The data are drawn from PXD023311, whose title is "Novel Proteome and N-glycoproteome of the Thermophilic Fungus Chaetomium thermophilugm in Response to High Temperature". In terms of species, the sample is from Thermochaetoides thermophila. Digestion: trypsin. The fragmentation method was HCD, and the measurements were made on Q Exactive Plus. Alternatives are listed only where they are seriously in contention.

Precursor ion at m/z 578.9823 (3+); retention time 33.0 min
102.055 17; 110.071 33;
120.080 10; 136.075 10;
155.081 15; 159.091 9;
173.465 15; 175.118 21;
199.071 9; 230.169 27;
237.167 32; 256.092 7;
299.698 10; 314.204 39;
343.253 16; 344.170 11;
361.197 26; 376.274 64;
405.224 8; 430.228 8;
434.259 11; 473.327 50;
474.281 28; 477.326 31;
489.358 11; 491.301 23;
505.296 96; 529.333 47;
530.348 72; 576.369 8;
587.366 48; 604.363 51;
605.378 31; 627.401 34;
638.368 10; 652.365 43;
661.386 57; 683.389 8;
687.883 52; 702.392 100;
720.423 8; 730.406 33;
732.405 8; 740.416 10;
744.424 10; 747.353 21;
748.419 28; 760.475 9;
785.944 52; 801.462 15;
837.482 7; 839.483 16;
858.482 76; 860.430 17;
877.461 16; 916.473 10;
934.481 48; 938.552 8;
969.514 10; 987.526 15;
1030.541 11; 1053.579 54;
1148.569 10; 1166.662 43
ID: [TMT6plex]-FGAVGSEGVDLLWR
Assignment confidence: confident, 99%
Theoretical neutral mass: 1733.9304 Da | Matched intensity: 46% | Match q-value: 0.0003 | Protein: Protein kinase domain-containing protein (CTHT_0061570, G0SFC6) | Position in protein: 349-362 | Observed mass: 1733.925 Da | Stretches of unproven order: F1-G2
Peak identities:
immonium E 102.06
immonium F 120.08
immonium W 159.09
y1 175.12
cleaved tag 230.17
y2-NH3 344.17
y2 361.20
b2 434.26
y3 474.28
b3 505.30
a4 576.37
y4 587.37
b4 604.36
b5 661.39
y5 702.39
a6 720.42
b6-H2O 730.41
b6 748.42
y6 801.46
y7 858.48
b7 877.46
b8-H2O 916.47
b8 934.48
y8-H2O 969.51
y8 987.53
b10 1148.57